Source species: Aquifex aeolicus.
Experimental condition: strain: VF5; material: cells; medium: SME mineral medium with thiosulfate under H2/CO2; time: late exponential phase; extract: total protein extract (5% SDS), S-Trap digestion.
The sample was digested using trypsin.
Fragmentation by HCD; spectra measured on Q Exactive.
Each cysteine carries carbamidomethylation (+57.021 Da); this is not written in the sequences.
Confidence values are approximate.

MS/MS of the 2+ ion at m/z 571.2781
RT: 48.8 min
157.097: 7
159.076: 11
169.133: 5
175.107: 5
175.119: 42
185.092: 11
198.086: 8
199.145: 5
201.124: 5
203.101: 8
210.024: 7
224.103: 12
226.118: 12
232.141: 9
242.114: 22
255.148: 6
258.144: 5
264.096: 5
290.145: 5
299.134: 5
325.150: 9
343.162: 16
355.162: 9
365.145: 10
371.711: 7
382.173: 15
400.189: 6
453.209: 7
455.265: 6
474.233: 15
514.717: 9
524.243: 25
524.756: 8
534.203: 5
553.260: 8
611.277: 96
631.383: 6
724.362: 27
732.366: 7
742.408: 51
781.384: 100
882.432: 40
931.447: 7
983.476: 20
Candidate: GTTTGISAYDR (0.99)
Formula: C47H76N14O19 | Specificity: one end was not made by the enzyme | Order not fixed by the main ion series: G1-T2
What each peak is: y7 at 781.384; y5 at 611.277; y1 at 175.119; y8 at 882.432; y6 at 724.362; y4 at 524.243; b3-H2O at 242.114; y9 at 983.476; b4-H2O at 343.162; b2 at 159.076; internal TT-H2O at 185.092; internal TT at 203.101; y3 at 453.209; y2 at 290.145; internal GIS at 258.144; internal IS at 201.124; internal TT-CO at 175.107